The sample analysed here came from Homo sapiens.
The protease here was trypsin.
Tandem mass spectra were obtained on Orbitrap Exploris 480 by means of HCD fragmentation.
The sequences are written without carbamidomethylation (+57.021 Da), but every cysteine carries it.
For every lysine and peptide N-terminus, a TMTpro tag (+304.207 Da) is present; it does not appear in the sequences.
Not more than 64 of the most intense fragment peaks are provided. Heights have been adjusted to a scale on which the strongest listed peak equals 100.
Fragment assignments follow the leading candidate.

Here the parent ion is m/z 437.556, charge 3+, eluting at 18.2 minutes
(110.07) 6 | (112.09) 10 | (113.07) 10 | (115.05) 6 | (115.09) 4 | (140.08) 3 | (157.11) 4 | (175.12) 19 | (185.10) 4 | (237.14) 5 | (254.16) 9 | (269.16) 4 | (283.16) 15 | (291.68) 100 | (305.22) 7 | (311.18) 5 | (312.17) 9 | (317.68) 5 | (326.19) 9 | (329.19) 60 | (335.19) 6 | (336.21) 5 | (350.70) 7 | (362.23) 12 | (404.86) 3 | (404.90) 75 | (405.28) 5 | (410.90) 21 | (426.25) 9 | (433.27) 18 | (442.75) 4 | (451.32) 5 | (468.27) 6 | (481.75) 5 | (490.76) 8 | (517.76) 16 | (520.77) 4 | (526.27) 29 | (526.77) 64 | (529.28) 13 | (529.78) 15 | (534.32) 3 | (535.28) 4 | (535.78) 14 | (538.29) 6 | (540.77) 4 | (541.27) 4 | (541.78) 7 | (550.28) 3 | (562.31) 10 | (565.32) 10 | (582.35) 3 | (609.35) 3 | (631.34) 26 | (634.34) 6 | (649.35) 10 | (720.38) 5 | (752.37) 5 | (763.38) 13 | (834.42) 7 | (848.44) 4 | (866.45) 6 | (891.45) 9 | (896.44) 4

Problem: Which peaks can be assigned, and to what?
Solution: y1 +R at 175.12 | y3 +PG at 329.19 | y5 +PR at 582.35 | y5++ at 291.68 | b1 +G at 362.23 | b2 +A at 433.27 | b3 +E at 562.31 | y1-H2O at 157.11 | y3-H2O at 311.18 | y3-NH3 at 312.17 | y4-NH3 at 468.27 | y5-NH3 at 565.32 | y5-NH3++ at 283.16 | y6-H3PO4++ at 326.19 | b4-H3PO4 at 631.34 | b6-H3PO4++ at 442.75 | a2 at 405.28 | a3 at 534.32 | parent-H3PO4+++ at 404.90 | int. PR at 254.16 | immonium R-NH3 at 112.09 | tag ion at 305.22

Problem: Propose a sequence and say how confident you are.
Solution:
#1 GAES[Phospho]PRPGR	99%

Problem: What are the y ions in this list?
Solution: y1, y3 and y5.

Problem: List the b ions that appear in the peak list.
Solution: b1, b2 and b3.

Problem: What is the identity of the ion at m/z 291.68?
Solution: The signal at m/z 291.68 is annotated y5++: the last 5 residues (PRPGR), charge 2+.

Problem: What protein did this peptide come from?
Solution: Isoform 2 of Antigen peptide transporter 1 (TAP1, Q03518-2), residues 44 to 52.